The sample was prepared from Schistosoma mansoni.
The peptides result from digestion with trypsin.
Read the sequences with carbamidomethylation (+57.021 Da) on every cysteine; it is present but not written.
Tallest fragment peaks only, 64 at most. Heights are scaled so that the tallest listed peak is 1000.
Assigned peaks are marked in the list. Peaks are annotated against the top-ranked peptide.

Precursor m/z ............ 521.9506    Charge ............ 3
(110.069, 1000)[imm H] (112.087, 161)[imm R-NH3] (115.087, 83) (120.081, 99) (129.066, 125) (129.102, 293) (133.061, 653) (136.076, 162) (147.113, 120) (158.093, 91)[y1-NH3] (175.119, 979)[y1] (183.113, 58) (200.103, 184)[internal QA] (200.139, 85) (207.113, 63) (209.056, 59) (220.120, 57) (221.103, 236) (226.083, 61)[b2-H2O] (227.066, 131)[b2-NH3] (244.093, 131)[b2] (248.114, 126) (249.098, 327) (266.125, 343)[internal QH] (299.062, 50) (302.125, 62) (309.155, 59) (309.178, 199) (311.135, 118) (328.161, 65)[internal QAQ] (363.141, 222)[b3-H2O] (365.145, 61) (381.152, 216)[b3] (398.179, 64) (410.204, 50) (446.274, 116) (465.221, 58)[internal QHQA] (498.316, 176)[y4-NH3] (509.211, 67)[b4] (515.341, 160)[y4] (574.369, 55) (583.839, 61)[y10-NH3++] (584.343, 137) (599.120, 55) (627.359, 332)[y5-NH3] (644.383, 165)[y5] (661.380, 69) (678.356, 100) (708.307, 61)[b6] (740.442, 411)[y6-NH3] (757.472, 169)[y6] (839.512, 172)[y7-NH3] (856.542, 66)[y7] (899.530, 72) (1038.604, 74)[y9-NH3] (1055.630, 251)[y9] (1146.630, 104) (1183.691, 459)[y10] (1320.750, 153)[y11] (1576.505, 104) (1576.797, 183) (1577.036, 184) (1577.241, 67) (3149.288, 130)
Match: DQHQAQVIEALRR (almost certain)
Elemental formula: C65H110N24O21 | Theoretical neutral mass: 1562.8277 Da | Mass error: +1.4 ppm | Intensity explained: 58% | Neutral mass: 1562.830 Da